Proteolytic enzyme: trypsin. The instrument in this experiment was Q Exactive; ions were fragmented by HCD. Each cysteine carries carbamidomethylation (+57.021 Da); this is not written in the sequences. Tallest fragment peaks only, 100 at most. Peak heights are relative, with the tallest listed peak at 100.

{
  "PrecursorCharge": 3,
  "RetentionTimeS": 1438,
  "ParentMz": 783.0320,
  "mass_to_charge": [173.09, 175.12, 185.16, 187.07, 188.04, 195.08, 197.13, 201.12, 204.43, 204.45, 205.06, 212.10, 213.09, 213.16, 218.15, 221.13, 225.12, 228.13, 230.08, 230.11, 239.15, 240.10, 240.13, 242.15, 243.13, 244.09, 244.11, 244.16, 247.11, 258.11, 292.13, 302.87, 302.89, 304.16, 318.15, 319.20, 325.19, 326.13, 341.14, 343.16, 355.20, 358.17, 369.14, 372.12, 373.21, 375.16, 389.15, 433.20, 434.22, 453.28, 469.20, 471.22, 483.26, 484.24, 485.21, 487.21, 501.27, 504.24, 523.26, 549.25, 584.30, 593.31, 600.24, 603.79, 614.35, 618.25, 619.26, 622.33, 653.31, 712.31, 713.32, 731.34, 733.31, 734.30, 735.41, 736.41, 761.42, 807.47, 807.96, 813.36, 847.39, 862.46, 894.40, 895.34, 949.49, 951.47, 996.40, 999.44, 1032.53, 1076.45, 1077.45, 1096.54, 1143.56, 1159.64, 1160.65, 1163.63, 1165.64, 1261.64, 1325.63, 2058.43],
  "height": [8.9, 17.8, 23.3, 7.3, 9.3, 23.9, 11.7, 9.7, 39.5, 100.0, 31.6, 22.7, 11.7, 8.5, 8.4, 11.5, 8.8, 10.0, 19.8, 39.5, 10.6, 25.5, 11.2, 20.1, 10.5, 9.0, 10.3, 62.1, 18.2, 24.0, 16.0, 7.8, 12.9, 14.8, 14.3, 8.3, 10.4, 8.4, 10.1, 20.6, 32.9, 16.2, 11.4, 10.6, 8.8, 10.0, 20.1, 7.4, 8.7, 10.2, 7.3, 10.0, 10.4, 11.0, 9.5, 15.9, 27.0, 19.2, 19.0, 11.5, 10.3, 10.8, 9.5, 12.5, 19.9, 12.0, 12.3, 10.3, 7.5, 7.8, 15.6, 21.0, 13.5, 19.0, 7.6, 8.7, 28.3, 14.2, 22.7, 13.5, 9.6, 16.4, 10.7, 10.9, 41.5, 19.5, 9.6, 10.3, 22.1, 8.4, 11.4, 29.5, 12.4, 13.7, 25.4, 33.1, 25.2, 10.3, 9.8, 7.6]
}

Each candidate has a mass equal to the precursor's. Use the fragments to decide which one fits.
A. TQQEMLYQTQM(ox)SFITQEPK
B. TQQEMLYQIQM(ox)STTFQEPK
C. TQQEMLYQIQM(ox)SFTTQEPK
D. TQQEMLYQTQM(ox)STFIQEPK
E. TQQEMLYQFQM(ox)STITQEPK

TQQEMLYQTQM(ox)STFIQEPK, labeled D. b and y ions that find a matching peak: 13 for A, 10 for B, 10 for C, 15 for D and 10 for E.

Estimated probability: 99%
Ions assigned: 244.16 (y2) | 373.21 (y3) | 501.27 (y4) | 614.35 (y5) | 761.42 (y6) | 862.46 (y7) | 949.49 (y8) | 1096.54 (y9) | 1325.63 (y11) | 230.11 (b2) | 358.17 (b3) | 487.21 (b4) | 618.25 (b5) | 731.34 (b6) | 894.40 (b7) | 355.20 (y3-H2O) | 483.26 (y4-H2O) | 484.24 (y4-NH3) | 1032.53 (y9-CH4SO) | 603.79 (y10-H2O++) | 1261.64 (y11-CH4SO) | 212.10 (b2-H2O) | 213.09 (b2-NH3) | 341.14 (b3-NH3) | 469.20 (b4-H2O) | 600.24 (b5-H2O) | 713.32 (b6-H2O) | 389.15 (int QEM)